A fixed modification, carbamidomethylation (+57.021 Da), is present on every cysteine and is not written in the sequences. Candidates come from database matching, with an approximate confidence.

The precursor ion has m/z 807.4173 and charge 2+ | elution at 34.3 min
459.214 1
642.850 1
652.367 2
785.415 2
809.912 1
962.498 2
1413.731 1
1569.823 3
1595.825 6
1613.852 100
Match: TVEEIFKDYSARR (prob. 0.90)
Mods: none; Molecular formula: C71H112N20O23; Precursor mass error: -0.5 ppm; Explained intensity: 5%; Bonds covered: 4 of 12; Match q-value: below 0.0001; Protein's organism: Arabidopsis thaliana; Precursor neutral mass: 1612.820 Da; Order taken from the database: T1-V2, I5-D8, Y9-R13
Interpreted peaks:
b4	459.214
y10++	642.850
b8	962.498
y11	1413.731

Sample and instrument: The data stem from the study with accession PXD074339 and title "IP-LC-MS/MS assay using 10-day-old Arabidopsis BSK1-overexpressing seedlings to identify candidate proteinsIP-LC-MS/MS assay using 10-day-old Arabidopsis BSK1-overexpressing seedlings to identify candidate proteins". Taxonomy: Arabidopsis thaliana. Peptides were produced with trypsin as the protease. Fragment spectra were generated by CID and measured on timsTOF Pro.